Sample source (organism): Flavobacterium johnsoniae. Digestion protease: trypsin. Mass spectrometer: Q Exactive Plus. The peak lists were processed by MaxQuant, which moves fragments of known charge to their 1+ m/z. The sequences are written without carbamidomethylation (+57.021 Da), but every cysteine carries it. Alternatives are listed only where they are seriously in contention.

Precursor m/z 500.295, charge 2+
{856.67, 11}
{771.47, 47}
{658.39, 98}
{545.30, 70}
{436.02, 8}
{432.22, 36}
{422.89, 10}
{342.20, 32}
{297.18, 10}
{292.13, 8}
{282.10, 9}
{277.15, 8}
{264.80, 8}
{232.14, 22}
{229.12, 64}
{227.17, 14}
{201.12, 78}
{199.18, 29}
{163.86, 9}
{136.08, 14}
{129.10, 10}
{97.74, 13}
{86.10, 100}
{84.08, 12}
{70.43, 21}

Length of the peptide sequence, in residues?
Residues: 9.

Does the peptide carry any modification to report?
No, none to report.

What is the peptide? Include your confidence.
DIIILAEGR
Assignment confidence: 99%

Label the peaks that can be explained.
immonium L/I = 86.10; II-CO internal = 199.18; a2 = 201.12; II internal = 227.17; b2 = 229.12; y2 = 232.14; b3 = 342.20; y4 = 432.22; y5 = 545.30; y6 = 658.39; y7 = 771.47

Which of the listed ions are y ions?
y2, y4, y5, y6 and y7.

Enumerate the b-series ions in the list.
b2 and b3.

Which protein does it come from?
Adenosylhomocysteinase (ahcY, A5FJK3), residues 341 to 349.

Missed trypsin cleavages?
Missed cleavages: none.